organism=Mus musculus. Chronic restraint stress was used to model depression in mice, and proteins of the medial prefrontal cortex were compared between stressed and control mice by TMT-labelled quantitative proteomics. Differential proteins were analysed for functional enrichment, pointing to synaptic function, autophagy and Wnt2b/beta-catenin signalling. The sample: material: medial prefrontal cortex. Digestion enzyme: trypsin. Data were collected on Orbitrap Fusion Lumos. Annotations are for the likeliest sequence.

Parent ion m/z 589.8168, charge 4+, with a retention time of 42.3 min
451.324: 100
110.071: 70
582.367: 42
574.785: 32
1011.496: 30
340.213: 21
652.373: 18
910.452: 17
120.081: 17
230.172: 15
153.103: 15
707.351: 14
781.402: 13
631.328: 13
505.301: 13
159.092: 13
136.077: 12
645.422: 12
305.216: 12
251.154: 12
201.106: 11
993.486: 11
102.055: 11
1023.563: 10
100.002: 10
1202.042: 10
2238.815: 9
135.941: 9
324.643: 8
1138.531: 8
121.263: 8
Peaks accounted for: 451.324 is y1+ +K[TMTpro]; 582.367 is y2+ +M; 340.213 is y3++ +P; 505.301 is b2+ +[TMTpro]-EA; 652.373 is b3+ +F; 781.402 is b4+ +E; 910.452 is b5+ +E; 1011.496 is b6+ +T; 574.785 is b7++ +H; 631.328 is b8++ +L; 993.486 is b6-H2O+; 251.154 is internal HL; 102.055 is immonium E; 110.071 is immonium H; 120.081 is immonium F; 305.216 is whole tag
Assignment: [TMTpro]-EAFEETHLTSLDPMK[TMTpro] (prob. 99%)
Precursor error: +4.4 ppm
Cleavages seen: 10 of 14
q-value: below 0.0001
From protein: Pyridoxine-5'-phosphate oxidase (Pnpo, Q91XF0)
Observed mass: 2355.238 Da
Order taken from the database: E1-A2, T9-D12